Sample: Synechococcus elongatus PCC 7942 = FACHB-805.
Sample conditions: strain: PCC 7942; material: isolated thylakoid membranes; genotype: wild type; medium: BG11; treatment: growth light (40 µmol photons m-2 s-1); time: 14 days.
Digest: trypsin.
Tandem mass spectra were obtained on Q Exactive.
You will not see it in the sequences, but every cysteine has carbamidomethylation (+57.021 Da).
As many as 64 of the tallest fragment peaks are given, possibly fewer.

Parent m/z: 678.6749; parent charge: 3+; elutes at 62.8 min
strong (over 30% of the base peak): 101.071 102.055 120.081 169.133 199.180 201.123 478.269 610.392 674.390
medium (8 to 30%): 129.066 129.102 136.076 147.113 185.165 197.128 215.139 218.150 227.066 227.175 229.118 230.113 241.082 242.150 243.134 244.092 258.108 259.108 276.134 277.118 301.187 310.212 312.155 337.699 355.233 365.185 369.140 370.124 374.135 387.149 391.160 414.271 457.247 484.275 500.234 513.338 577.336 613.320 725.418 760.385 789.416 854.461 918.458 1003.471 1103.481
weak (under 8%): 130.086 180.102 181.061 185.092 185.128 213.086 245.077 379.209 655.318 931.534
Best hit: LIQEEFQDLEDPVLM[Oxidation]AK - 99%
Mods: oxidation on M15 | Calculated mass: 2033.0027 Da | Precursor error: +0.1 ppm | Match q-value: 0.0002
Fragment assignments:
120.081  Imm-F
674.390  y6
610.392  y6-CH4SO
199.180  a2
101.071  Imm-Q
478.269  y4
169.133  internal PV-CO
201.123  y2-NH3
102.055  Imm-E
365.185  y3
197.128  internal PV
337.699  y6 2+
414.271  y4-CH4SO
258.108  internal QE
789.416  y7
227.175  b2
301.187  y3-CH4SO
387.149  internal QEE
613.320  b5
355.233  b3
129.102  y1-H2O
276.134  internal FQ
391.160  internal FQD
244.092  internal QD
227.066  internal ED-H2O
218.150  y2
577.336  y5
725.418  y7-CH4SO
310.212  internal PVL
312.155  internal DPV
229.118  internal DL
484.275  b4
243.134  internal LE
918.458  y8
147.113  y1
215.139  internal LE-CO
760.385  b6
854.461  y8-CH4SO
1003.471  b8
457.247  internal PVLM[Oxidation]
369.140  internal QEE-H2O
277.118  internal EF
242.150  internal IQ
230.113  internal QE-CO
500.234  internal IQEE
513.338  y5-CH4SO
259.108  internal EF-H2O
245.077  internal ED
185.092  internal DP-CO
213.086  internal DP
130.086  y1-NH3